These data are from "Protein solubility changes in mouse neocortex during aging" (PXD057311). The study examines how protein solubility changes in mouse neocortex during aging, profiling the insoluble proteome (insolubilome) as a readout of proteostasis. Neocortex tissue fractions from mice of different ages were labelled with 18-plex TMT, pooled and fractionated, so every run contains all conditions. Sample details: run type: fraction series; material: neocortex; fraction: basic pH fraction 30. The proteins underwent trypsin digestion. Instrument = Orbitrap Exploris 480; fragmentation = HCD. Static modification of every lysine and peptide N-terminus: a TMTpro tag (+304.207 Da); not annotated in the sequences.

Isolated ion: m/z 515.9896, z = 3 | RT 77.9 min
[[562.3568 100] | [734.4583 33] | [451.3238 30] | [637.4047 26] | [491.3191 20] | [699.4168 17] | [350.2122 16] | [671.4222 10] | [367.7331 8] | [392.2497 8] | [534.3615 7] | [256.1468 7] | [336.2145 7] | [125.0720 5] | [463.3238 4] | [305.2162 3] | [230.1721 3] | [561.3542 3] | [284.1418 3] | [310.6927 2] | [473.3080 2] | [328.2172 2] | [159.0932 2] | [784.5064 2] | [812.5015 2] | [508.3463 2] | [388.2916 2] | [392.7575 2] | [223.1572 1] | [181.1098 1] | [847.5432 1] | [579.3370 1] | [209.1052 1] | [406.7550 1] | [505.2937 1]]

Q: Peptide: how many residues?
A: A total of 8 residues.

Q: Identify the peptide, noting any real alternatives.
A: SVAHLPWK [firm]

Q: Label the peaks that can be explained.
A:
  159.0932 immonium W
  181.1098 int. AH-CO
  209.1052 int. AH
  256.1468 int. PW-CO
  284.1418 int. PW
  305.2162 whole tag
  310.6927 y2-NH3^2+
  350.2122 b4^2+
  367.7331 y3^2+
  392.2497 b1
  406.7550 b5^2+
  451.3238 y1
  463.3238 a2
  473.3080 b2-H2O
  491.3191 b2
  534.3615 a3
  562.3568 b3
  637.4047 y2
  671.4222 a4
  699.4168 b4
  734.4583 y3
  784.5064 a5
  812.5015 b5
  847.5432 y4